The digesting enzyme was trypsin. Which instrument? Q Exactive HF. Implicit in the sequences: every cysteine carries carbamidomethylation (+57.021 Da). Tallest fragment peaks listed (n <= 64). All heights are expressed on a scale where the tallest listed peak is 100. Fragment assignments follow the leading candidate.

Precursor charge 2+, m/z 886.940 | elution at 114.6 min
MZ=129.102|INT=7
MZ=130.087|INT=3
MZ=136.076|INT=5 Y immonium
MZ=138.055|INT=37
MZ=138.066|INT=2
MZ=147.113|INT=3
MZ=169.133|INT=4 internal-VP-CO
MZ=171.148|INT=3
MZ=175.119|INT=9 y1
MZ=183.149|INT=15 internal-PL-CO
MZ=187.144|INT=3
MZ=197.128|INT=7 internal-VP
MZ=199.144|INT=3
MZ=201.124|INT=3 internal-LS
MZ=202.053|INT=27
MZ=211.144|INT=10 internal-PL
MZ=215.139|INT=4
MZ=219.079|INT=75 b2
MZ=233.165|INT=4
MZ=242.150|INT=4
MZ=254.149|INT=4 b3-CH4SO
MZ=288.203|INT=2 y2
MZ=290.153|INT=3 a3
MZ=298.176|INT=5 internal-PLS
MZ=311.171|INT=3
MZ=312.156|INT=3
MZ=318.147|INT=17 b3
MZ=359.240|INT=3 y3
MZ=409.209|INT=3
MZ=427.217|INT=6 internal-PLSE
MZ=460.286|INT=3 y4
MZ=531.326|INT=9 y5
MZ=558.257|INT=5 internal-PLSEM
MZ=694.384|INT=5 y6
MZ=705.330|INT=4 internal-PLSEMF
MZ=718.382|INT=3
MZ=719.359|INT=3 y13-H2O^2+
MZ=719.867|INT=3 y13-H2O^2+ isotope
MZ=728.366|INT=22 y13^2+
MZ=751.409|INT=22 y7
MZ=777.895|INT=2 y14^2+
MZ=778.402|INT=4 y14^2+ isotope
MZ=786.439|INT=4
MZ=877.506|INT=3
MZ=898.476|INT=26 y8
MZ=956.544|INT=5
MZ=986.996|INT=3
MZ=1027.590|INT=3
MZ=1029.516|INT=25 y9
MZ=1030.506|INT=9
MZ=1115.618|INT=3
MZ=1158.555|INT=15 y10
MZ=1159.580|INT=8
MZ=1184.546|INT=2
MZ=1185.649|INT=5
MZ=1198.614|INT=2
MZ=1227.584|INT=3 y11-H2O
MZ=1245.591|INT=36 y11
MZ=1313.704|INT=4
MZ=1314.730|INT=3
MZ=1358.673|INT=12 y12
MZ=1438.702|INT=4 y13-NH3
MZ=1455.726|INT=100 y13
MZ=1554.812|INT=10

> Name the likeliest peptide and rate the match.
AM[Oxidation]VPLSEMFGYATALR [very high, 99%]

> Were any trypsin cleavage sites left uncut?
Zero missed sites.

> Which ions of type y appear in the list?
y1, y2, y3, y4, y5, y6, y7, y8, y9, y10, y11, y12, y13 and y14.